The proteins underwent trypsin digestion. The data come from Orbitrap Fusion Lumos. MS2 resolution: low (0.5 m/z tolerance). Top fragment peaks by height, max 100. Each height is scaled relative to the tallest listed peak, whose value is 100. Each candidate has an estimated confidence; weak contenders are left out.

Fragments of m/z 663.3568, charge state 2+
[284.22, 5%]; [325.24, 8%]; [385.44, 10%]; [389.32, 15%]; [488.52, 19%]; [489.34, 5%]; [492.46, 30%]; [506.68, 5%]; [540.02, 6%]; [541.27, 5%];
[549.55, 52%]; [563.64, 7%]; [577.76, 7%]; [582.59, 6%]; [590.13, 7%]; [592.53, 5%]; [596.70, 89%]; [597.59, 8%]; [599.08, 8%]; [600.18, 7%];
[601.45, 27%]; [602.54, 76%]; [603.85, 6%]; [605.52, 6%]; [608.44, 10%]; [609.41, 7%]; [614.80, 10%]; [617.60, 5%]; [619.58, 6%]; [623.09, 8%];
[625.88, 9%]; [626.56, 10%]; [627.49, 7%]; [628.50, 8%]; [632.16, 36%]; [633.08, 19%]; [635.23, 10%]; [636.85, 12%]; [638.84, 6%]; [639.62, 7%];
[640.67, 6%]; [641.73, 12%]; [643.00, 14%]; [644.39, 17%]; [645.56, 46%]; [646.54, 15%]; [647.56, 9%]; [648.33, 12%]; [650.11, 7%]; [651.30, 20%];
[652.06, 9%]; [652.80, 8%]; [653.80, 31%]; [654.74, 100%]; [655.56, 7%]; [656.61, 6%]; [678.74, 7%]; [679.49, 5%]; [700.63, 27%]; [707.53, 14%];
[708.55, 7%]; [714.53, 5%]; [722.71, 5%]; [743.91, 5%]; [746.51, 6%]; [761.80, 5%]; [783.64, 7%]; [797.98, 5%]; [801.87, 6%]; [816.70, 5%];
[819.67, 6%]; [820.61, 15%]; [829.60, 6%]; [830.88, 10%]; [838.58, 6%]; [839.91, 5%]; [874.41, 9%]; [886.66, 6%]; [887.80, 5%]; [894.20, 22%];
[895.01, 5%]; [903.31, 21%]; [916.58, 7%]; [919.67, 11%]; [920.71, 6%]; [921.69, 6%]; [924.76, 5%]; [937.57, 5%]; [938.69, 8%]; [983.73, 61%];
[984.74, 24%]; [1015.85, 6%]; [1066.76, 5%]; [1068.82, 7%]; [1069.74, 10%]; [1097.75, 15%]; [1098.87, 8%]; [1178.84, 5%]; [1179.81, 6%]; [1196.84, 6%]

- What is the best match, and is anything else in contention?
  EVNPGEVIVVDR (confidence 99%)

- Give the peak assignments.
  * 325.24 = b3-H2O
* 389.32 = y3
* 488.52 = y4
* 489.34 = y4 isotope
* 492.46 = y9 2+
* 549.55 = y10 2+
* 599.08 = y11 2+
* 601.45 = y5
* 608.44 = b6-H2O
* 626.56 = b6
* 654.74 = prec-H2O 2+
* 700.63 = y6
* 707.53 = b7-H2O
* 820.61 = b8-H2O
* 829.60 = y7
* 838.58 = b8
* 886.66 = y8
* 919.67 = b9-H2O
* 937.57 = b9
* 983.73 = y9
* 984.74 = y9 isotope
* 1097.75 = y10
* 1098.87 = y10 isotope
* 1178.84 = y11-H2O
* 1179.81 = y11-NH3
* 1196.84 = y11

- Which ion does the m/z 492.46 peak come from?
  The identity of the m/z 492.46 peak is y9 2+: the last 9 residues (PGEVIVVDR), charge 2+.

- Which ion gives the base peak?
  The ion prec-H2O 2+ gives the peak at m/z 654.74; it corresponds to the whole peptide after loss of water.